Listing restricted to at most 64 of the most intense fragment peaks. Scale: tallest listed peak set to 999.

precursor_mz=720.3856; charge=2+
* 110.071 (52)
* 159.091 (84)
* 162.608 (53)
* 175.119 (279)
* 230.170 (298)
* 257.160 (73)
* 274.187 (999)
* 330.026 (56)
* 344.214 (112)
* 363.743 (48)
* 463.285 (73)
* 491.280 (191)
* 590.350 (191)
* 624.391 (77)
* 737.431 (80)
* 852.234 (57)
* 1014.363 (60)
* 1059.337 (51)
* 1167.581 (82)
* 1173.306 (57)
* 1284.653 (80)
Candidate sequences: {"[+229.1629]-NFVFWQDVR": "confident"}
Mods: a TMT 6/10/11-plex tag on the N-terminus | Molecular formula: C66[13C]4H99N16[15N]O16 | Calculated monoisotopic mass: 1438.7560 Da | Precursor mass error: +0.4 ppm | Matched intensity: 75% | Protein match: Oxysterol-binding protein-related protein 3 (OSBPL3, Q9H4L5) | Order not shown by the fragments: F4-D7
Identified fragments: 159.091 [imm W] | 175.119 [y1] | 230.170 [intact tag] | 257.160 [y2-NH3] | 274.187 [y2] | 344.214 [b1] | 463.285 [a2] | 491.280 [b2] | 590.350 [b3]

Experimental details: Sample: Homo sapiens. Sample conditions: material: lysate mix of HEK293, K-562, HepG2 cells and placenta; method: kinobeads pull-down, TMT labelled. Digestion protease: trypsin.